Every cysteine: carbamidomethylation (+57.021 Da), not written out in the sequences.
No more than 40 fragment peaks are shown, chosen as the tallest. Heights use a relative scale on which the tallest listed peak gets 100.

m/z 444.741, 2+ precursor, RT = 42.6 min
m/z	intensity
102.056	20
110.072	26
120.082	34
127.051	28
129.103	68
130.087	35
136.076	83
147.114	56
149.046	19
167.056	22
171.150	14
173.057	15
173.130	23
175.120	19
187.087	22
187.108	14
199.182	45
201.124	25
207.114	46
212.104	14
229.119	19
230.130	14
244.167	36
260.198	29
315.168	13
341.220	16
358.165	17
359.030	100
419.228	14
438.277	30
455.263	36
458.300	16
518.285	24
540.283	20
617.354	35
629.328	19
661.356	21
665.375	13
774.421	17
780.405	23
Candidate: GDVVEEIK - almost certain
Mods: none
Calculated mass: 887.4600 Da
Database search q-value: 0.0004
From protein: Large ribosomal subunit protein mL49 (IMG2, A0A1D8PM86)
Protein positions: 106-113
Species: Candida albicans
Measured neutral mass: 887.467 Da
Explained peaks: 129.103 is y1-H2O, 147.114 is y1, 130.087 is y1-NH3, 617.354 is y5, 260.198 is y2, 518.285 is y4, 102.056 is immonium E, 173.057 is b2

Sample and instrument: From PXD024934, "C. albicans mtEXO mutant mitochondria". The sample comes from Candida albicans. Experimental condition: material: isolated mitochondria; extract: FASP trypsin digest. Digestion protease: trypsin. Recorded with HCD fragmentation (instrument: LTQ Orbitrap Elite).